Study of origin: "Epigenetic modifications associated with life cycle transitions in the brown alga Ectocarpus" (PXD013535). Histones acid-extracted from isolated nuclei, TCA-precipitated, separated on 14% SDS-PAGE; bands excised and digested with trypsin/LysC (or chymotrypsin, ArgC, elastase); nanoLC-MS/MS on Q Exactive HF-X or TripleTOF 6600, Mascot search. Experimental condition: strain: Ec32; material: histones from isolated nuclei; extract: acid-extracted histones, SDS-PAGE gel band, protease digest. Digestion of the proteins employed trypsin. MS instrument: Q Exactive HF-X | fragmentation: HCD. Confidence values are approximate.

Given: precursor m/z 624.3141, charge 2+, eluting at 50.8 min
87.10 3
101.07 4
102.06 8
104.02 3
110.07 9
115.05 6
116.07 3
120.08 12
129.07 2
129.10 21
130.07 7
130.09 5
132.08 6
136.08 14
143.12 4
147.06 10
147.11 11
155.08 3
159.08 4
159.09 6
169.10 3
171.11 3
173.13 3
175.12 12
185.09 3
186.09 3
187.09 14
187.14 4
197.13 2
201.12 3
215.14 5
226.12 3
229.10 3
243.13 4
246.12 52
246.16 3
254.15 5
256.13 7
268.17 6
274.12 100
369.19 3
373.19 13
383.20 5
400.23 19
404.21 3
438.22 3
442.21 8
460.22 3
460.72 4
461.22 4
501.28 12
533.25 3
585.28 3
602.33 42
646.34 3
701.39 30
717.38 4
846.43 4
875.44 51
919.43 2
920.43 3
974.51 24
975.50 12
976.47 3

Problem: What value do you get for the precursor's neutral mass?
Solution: Taking the proton mass 1.00728 off the m/z and then multiplying by 2 gives 1246.614 Da.

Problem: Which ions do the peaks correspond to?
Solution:
- 101.07: internal AG-CO
- 129.07: internal AG
- 159.09: imm W
- 169.10: internal PA
- 173.13: internal VT-CO
- 175.12: y1
- 201.12: internal VT
- 226.12: internal PAG
- 246.12: a2
- 274.12: b2
- 373.19: b3
- 383.20: y4-NH3
- 400.23: y4
- 438.22: y8(2+)
- 501.28: y5
- 602.33: y6
- 701.39: y7
- 875.44: y8
- 974.51: y9

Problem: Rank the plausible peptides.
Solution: SWVC[Propionamide]VTTPAGR
Chance of being right: 90%

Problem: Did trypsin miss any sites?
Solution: The peptide contains none.

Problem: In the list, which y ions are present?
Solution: y1, y4, y5, y6, y7, y8 and y9.